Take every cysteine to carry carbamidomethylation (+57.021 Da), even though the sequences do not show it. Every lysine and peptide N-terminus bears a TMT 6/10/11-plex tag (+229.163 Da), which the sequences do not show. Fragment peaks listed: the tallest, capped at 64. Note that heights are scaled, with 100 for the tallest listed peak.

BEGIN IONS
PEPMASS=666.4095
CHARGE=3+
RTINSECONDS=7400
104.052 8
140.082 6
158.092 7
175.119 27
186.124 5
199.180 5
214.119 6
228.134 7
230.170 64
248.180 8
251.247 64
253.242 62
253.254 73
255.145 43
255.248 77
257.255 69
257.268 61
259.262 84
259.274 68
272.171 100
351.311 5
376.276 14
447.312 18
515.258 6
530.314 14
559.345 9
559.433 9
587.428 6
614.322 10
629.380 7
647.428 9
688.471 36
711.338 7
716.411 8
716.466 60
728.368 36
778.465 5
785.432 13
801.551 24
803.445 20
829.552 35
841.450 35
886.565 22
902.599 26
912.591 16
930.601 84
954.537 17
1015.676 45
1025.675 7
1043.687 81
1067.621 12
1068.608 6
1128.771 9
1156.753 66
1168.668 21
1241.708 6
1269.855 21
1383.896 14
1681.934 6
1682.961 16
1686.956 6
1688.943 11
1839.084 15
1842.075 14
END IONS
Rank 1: KEITLIINVNEPR
Posterior probability: 0.99
Modifications: only the fixed ones
Formula: C84[13C]8H159N21[15N]2O25
Share of listed intensity explained: 45%
Bonds covered: 11 of 12
Neutral mass: 1996.207 Da
Peak labels: y1 175.12, y2 272.17, y4 515.26, y5 614.32, y6 728.37, y7 841.45, y8 954.54, y9 1067.62, y10 1168.67, b1 587.43, b2 716.47, b3 829.55, b4 930.60, b5 1043.69, b7 1269.86, b8 1383.90, y1-NH3 158.09, y2-NH3 255.15, y6-NH3 711.34, b4-H2O 912.59, b5-H2O 1025.68, a1 559.43, a2 688.47, a3 801.55, int(NV-CO) 186.12, int(NV) 214.12, int(IN) 228.13, cleaved tag 230.17
Probably mixed in: VSNVSSMASQMSIAK (3+), giving y1 376.28, y2 447.31, b3 530.31, b4 629.38, y4 647.43, b5 716.41, y5 778.47, b6 803.45

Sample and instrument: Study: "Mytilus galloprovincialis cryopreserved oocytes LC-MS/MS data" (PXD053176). Origin (species): Mytilus galloprovincialis. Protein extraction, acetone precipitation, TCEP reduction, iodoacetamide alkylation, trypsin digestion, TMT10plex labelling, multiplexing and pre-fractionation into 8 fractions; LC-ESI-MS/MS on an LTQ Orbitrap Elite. The sample: material: oocytes; multiplexed conditions: seawater control, DMSO 1.5 M, ethylene glycol 1.5 M, each cryoprotectant with flash freezing or monitored slow freezing; fraction: 7. Protease used: trypsin. Measurements were performed with LTQ Orbitrap Elite as the instrument.